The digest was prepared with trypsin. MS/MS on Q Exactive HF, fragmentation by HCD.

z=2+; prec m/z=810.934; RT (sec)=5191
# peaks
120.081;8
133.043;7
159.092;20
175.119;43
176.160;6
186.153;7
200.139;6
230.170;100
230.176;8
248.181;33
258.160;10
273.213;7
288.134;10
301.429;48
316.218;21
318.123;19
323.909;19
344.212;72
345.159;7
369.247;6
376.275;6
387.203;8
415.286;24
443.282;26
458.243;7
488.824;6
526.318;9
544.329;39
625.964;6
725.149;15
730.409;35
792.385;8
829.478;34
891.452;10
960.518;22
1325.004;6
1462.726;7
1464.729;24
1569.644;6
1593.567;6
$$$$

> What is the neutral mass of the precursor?
The value is 1619.853 Da, the product of (m/z − 1.00728) and 2.

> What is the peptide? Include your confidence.
* [TMT6plex]-NVTWVMVNLC[Carbamidomethyl]R [near certain]

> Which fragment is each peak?
immonium C(cam) 133.043
immonium W 159.092
y1 175.119
whole tag 230.170
int(TW) 288.134
a1 316.218
y2-NH3 318.123
b1 344.212
int(MVN) 345.159
int(VTW) 387.203
a2 415.286
b2 443.282
int(MVNL) 458.243
b3-H2O 526.318
b3 544.329
b4 730.409
y6 792.385
b5 829.478
y7 891.452
b6 960.518

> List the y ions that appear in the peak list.
y1, y6 and y7.

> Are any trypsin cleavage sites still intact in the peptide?
Zero.

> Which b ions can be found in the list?
b1, b2, b3, b4, b5 and b6.

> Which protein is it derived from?
Importin subunit alpha-3 (Kpna4, O35343), residues 219 to 229.